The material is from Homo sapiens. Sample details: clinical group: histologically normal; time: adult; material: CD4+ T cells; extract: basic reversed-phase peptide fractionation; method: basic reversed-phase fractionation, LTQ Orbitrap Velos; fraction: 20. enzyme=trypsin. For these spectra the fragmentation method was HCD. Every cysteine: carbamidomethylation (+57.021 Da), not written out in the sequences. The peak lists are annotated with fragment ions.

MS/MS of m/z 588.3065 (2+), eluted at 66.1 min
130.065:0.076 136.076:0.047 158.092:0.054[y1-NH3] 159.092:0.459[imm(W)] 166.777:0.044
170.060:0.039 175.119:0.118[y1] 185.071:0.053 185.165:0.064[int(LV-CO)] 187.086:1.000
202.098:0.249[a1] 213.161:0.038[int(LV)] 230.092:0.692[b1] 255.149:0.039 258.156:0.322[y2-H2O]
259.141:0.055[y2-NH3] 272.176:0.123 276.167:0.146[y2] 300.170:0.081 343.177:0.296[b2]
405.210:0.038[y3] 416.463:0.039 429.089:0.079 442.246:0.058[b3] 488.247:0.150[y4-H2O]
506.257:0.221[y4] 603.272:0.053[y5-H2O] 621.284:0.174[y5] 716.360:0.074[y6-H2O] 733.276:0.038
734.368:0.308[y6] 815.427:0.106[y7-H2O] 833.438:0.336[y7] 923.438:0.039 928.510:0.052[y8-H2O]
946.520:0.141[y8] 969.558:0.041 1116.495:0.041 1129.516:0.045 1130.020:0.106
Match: (carb)-WLVLDTETR (0.99)
PTMs: carbamylation on the N-terminus; Elemental formula: C52H82N14O17; Calculated mass: 1174.5982 Da; Precursor mass error: +0.2 ppm; Protein match: Echinoderm microtubule-associated protein-like 3 (EML3, Q32P44); Position in protein: 662-670; Residues the ladder does not order: none